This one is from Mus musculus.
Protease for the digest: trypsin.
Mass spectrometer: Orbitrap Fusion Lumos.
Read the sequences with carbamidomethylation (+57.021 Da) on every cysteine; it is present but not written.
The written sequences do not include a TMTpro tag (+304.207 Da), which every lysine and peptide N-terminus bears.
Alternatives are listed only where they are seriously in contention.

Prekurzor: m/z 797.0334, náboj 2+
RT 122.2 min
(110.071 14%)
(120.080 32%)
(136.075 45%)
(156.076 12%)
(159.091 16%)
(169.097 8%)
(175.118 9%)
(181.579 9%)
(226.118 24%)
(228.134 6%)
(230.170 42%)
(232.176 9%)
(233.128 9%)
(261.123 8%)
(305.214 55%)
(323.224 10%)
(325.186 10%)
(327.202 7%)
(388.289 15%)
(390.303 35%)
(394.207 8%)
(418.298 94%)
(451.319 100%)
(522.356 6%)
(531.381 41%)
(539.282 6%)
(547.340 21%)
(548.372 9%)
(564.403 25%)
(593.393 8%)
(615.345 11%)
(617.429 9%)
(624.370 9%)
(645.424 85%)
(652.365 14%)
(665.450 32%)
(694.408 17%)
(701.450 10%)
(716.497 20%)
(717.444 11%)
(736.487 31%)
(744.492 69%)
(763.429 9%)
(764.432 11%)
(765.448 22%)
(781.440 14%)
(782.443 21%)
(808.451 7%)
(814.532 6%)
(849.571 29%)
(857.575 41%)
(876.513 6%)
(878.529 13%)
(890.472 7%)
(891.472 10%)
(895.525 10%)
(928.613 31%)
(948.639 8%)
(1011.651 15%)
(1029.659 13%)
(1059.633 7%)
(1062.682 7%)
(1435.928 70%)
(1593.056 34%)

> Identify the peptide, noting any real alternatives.
LLNVLATIK, probability 99%

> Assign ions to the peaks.
228.134 [int. LN]; 305.214 [whole tag]; 327.202 [int. LNV]; 390.303 [a1]; 418.298 [b1]; 451.319 [y1]; 531.381 [b2]; 564.403 [y2]; 617.429 [a3]; 645.424 [b3]; 665.450 [y3]; 716.497 [a4]; 736.487 [y4]; 744.492 [b4]; 849.571 [y5]; 857.575 [b5]; 928.613 [b6]; 948.639 [y6]; 1011.651 [b7-H2O]; 1029.659 [b7]; 1062.682 [y7]; 1593.056 [p]

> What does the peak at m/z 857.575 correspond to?
m/z 857.575 is assigned as b5, that is, the first 5 residues (LLNVL), charge 1+.

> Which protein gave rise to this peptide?
Glycosaminoglycan xylosylkinase (Fam20b, Q8VCS3), residues 379 to 387.